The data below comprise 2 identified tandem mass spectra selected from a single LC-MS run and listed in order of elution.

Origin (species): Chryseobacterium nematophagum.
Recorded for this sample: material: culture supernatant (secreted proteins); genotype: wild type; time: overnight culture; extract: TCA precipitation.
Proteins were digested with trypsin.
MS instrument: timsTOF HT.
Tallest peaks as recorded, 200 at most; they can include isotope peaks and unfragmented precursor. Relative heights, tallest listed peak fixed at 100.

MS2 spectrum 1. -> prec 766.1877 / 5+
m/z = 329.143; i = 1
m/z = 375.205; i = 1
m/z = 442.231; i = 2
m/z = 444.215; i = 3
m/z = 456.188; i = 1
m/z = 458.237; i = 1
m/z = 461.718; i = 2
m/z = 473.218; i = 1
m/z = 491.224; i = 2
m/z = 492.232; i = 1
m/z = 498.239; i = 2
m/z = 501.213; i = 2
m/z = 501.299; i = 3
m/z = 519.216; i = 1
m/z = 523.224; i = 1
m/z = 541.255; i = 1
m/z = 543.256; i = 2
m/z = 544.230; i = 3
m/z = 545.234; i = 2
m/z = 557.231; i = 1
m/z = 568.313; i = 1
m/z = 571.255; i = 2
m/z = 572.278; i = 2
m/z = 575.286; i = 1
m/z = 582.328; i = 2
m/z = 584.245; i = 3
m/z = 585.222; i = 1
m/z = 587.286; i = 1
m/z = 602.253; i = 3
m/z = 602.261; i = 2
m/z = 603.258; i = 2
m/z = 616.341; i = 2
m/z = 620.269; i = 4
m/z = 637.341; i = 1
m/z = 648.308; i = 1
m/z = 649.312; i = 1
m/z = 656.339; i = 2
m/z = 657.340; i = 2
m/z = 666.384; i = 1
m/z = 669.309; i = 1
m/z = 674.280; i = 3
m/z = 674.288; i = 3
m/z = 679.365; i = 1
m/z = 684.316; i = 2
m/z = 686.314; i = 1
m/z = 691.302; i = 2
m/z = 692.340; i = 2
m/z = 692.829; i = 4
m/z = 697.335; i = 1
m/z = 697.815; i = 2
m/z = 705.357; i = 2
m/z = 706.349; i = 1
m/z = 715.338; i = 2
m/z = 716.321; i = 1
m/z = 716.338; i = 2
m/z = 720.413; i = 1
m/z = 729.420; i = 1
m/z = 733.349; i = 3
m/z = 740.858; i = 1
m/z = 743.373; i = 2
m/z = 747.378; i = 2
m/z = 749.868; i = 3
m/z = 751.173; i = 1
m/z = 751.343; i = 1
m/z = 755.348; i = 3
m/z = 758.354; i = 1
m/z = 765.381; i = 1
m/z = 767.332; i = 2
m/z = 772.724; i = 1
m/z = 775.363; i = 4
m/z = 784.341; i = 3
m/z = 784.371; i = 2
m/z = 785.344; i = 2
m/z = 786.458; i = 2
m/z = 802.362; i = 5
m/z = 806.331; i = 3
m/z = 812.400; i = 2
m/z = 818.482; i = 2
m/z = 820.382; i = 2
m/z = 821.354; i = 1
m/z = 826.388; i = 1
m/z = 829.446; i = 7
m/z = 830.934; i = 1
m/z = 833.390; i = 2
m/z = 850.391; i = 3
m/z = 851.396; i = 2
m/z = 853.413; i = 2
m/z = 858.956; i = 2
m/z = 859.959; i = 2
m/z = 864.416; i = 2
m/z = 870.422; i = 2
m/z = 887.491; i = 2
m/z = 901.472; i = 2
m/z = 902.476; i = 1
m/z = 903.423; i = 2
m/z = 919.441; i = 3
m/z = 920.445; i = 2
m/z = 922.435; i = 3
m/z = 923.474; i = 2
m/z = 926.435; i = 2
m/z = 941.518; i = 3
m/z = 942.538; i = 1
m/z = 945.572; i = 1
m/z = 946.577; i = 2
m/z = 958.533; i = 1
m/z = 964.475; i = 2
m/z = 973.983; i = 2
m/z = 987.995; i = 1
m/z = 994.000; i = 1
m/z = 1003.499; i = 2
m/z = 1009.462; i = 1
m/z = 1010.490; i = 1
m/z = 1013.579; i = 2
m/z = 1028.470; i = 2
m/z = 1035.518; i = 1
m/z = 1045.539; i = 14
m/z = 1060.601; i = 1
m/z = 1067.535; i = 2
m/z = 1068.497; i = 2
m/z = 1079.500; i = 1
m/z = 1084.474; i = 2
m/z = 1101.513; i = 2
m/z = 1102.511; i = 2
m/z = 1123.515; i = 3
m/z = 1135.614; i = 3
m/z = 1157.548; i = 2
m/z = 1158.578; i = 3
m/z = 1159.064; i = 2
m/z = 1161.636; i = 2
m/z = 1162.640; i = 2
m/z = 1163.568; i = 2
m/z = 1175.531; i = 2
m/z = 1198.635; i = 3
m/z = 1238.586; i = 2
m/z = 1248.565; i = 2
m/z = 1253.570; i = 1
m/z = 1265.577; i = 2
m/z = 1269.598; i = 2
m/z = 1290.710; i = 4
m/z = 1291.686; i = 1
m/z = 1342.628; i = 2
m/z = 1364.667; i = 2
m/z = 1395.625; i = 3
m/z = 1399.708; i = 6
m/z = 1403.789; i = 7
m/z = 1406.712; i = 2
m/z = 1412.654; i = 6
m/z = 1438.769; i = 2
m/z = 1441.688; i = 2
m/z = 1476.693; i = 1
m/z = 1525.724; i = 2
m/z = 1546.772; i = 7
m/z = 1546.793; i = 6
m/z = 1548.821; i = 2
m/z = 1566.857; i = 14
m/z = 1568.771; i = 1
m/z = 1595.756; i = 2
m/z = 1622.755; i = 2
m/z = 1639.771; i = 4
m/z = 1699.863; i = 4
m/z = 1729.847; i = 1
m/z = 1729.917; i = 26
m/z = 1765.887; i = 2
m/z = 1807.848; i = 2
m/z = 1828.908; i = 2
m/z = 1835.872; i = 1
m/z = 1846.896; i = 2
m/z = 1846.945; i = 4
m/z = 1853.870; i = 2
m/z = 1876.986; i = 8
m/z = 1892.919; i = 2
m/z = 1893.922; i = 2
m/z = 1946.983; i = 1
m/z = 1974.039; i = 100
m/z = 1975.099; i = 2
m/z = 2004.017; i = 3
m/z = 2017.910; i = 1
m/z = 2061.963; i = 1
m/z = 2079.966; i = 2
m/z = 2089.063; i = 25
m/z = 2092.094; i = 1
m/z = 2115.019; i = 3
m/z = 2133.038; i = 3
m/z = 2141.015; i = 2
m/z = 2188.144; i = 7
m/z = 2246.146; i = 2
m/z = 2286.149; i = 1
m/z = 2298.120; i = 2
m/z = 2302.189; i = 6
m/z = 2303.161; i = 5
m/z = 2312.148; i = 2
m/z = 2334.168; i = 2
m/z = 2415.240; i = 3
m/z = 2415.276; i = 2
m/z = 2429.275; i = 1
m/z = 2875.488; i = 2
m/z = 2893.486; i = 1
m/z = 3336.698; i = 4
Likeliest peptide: AANSFAEDKPAYFLNVDPFYYIQTDKGFIKEPK
Probability: 85%
Matched peaks:
329.14	int NVD
375.21	int FLN
442.23	int LNVD
473.22	b5-H2O
491.22	b5
492.23	b5 iso1
501.30	y4
543.26	b11-NH3^2
571.26	int PFYY
587.29	int FYYI
637.34	y11-NH3^2
674.28	b7-NH3
691.30	b7
697.82	b13-H2O^2
806.33	b8
812.40	int PFYYIQ
818.48	y7
820.38	b15^2
946.58	y8
1102.51	b11
1248.57	b12-NH3
1265.58	b12
1290.71	y11
1395.63	b13-NH3
1403.79	y12
1412.65	b13
1525.72	b14
1548.82	y13-H2O
1566.86	y13
1622.76	b15-NH3
1639.77	b15
1729.92	y14
1835.87	b17-H2O
1853.87	b17
1876.99	y15
1974.04	y16
2079.97	b19-H2O
2089.06	y17
2188.14	y18
2302.19	y19
2415.28	y20
2875.49	y24-H2O
2893.49	y24
3336.70	y28
Looks chimeric with: EAGNFTISLEGTEGLFSNGQAIYLYDKK (4+, m/z 767.13): b6 620.27, y5 666.38, b7 733.35, y6 829.45, y13 1546.79, y17 1946.98, y18 2004.02, y20 2246.15

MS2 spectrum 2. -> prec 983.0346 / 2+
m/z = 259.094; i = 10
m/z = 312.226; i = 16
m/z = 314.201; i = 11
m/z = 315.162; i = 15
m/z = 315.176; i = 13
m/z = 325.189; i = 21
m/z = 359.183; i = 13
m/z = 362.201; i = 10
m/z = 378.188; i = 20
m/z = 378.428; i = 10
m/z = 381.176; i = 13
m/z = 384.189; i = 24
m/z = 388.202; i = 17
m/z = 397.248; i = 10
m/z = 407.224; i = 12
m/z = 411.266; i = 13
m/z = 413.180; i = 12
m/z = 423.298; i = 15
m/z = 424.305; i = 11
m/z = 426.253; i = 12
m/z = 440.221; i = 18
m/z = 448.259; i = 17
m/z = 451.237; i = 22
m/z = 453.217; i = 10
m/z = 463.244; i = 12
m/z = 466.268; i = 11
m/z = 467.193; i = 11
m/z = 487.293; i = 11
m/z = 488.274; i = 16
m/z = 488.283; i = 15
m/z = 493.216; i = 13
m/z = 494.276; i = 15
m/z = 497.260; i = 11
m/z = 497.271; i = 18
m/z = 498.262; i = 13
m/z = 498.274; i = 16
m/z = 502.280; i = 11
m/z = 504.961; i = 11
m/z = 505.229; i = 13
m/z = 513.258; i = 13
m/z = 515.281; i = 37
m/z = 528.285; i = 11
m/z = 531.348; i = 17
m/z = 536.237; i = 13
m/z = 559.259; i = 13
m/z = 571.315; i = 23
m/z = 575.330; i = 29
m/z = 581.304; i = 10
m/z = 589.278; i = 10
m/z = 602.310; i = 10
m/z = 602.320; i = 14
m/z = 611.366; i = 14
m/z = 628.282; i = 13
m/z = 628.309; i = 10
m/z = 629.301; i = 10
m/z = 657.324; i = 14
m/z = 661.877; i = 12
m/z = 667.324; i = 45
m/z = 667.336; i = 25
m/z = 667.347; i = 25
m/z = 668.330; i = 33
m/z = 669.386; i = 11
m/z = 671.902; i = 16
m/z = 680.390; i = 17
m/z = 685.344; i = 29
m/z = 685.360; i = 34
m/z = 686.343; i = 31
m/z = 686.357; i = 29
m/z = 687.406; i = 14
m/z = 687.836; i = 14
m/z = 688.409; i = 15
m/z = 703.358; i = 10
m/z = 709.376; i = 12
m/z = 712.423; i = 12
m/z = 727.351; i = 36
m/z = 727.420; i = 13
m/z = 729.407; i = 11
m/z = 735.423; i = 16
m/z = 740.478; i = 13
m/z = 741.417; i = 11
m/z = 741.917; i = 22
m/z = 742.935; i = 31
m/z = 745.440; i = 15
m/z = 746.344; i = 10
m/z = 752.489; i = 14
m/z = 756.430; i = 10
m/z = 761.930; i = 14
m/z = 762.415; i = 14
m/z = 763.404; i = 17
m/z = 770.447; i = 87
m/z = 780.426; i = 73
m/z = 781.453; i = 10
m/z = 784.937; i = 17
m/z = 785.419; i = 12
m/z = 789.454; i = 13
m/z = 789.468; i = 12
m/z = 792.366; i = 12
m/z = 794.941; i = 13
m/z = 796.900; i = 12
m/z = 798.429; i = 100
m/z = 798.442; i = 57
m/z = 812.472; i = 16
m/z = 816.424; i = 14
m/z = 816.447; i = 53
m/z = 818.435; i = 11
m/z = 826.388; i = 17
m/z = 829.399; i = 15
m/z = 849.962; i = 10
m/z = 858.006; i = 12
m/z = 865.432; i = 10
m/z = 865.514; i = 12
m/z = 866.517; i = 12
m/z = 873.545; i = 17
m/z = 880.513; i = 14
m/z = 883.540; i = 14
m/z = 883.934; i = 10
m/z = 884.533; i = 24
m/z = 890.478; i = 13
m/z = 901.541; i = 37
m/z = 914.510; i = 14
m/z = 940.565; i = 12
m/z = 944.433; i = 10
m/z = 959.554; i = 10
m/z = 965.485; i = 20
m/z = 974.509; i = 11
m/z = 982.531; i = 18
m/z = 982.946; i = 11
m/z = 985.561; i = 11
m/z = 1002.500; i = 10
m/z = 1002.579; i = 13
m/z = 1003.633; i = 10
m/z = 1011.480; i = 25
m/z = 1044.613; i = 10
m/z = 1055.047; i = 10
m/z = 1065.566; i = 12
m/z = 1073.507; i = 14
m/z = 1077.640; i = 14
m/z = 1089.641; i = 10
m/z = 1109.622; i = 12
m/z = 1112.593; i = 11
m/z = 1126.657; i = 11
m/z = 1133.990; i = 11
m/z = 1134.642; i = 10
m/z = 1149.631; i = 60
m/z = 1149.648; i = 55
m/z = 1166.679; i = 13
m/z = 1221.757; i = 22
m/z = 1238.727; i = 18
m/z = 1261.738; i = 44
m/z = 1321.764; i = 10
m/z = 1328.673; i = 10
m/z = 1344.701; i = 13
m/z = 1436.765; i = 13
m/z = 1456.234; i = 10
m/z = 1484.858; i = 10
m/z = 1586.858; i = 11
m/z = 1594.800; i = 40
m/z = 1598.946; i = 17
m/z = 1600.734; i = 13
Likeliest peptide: NISSISTIPIVITYTITE
Probability: 90%
Matched peaks:
315.16	b3
384.19	b4-H2O
463.24	y4
497.27	b5-H2O
498.26	b5-NH3
515.28	b5
602.32	b6
685.34	b7-H2O
686.34	b7-NH3
703.36	b7
727.35	y6
798.44	b8-H2O
816.45	b8
1149.65	y10
1238.73	b12
1321.76	b13-H2O
1484.86	b14-H2O
1586.86	b15-NH3